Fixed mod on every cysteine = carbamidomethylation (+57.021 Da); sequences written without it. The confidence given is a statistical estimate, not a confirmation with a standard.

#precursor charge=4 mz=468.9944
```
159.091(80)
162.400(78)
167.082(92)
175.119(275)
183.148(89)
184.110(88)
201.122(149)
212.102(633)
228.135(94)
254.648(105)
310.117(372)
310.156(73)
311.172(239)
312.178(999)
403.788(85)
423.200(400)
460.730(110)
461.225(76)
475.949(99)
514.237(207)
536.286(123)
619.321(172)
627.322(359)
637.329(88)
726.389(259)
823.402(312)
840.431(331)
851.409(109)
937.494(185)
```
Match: DGHLLTADLPNVLSDHR 0.99
Mods: none; Elemental formula: C80H129N25O27; Calculated mass: 1871.9490 Da; Error: -0.3 ppm; Cleavages seen: 12 of 16; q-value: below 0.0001; From protein: Hydroxydechloroatrazine ethylaminohydrolase, AtzB (Hydroxyatrazine hydrolase) (atzB, Q1LP54); Residues: 436-452; Observed mass: 1871.948 Da; Stretches of unproven order: D1-H3, A7-D8, S14-D15
Identified fragments: 312.178 = y_2, 212.102 = b_4²⁺, 423.200 = b_4, 310.117 = b_3, 627.322 = y_5, 840.431 = y_7, 823.402 = b_8, 175.119 = y_1, 726.389 = y_6, 311.172 = internal-PNV, 514.237 = y_4, 937.494 = y_8, 619.321 = b_6-H2O, 201.122 = internal-LS, 536.286 = b_5, 460.730 = y_8-NH3²⁺, 637.329 = b_6

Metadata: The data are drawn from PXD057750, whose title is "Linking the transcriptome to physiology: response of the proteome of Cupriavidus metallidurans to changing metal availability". The sample was taken from Cupriavidus metallidurans CH34. Experimental condition: medium: Tris-buffered mineral salt medium with sodium gluconate. Proteins were subjected to digestion with trypsin. Instrument used: Orbitrap Exploris 480. Fragmentation used: HCD.